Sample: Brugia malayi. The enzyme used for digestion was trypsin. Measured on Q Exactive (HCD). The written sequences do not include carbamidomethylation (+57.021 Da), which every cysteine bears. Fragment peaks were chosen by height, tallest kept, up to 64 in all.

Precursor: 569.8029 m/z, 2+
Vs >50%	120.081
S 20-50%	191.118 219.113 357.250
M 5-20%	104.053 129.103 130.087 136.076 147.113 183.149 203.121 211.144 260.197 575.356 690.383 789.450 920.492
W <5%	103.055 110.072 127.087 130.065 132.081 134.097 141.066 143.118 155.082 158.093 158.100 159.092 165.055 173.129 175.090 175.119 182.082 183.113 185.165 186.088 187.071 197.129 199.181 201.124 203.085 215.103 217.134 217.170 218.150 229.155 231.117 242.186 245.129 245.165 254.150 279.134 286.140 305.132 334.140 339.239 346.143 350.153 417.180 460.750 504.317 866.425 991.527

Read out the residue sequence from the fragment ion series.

Taking the precursor at m/z 569.8029 with its charge of 2+, we get a neutral mass of 1137.591 Da.

With water plus a proton (19.018) as the starting point, the y ladder from the C-terminus reads:
y1 147.113: +128.095 = K
y2 260.197: +113.084 = L/I
y3 357.250: +97.053 = P
y4 504.317: +147.067 = F
y5 575.356: +71.039 = A
y6 690.383: +115.027 = D
y7 789.450: +99.067 = V
y8 920.492: +131.042 = M
y9 991.527: +71.035 = A
Taking the last y ion from MH+ leaves 147.07 = F

b ladder from the N-terminus, baseline proton = 1.007:
b2 219.113: +218.106 = a gap that could be A + F
b3 350.153: +131.040 = M

The sequence assigned to this spectrum is FAMVDAFPLK, and its computed mass is 1137.589 Da. Telling L from I takes more than these masses.

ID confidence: firm
What each peak is: 147.113 y1, 260.197 y2, 357.250 y3, 504.317 y4, 575.356 y5, 690.383 y6, 789.450 y7, 920.492 y8, 460.750 y8 2+, 991.527 y9, 219.113 b2, 350.153 b3, 129.103 y1-H2O, 130.087 y1-NH3, 242.186 y2-H2O, 339.239 y3-H2O, 191.118 a2, 175.090 int. AM-CO, 183.149 int. PL-CO, 187.071 int. DA, 203.085 int. AM, 203.121 int. MV-CO, 211.144 int. PL, 215.103 int. VD, 217.134 int. FP-CO, 231.117 int. MV, 245.129 int. FP, 286.140 int. VDA, 334.140 int. DAF, 346.143 int. MVD, 417.180 int. AMVD, 104.053 Imm-M, 120.081 Imm-F